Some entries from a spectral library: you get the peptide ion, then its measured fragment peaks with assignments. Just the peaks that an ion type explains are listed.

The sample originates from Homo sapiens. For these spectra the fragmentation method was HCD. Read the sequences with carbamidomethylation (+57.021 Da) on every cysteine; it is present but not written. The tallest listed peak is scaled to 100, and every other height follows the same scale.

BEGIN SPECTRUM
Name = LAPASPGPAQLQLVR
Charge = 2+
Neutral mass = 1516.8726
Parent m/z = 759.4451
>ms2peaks
  (101.072, 13.5) (imm Q)
  (157.133, 8.7) (a2)
  (175.119, 32.0) (y1)
  (185.129, 5.4) (b2)
  (226.120, 7.0) (internal GPA)
  (238.119, 12.0) (internal PAS-H2O)
  (240.135, 10.8) (internal APA)
  (256.130, 42.2) (internal PAS)
  (327.166, 6.1) (internal APAS)
  (462.784, 17.2) (y8++)
  (491.297, 6.4) (y9++)
  (539.823, 66.6) (y10++)
  (583.341, 20.2) (y11++)
  (628.421, 7.7) (y5)
  (756.475, 7.2) (y6)
  (924.562, 19.6) (y8)
  (981.588, 20.9) (y9)
  (1078.639, 100.0) (y10)
  (1165.671, 26.1) (y11)
  (1236.711, 13.4) (y12)
END SPECTRUM
Estimated probability: 99%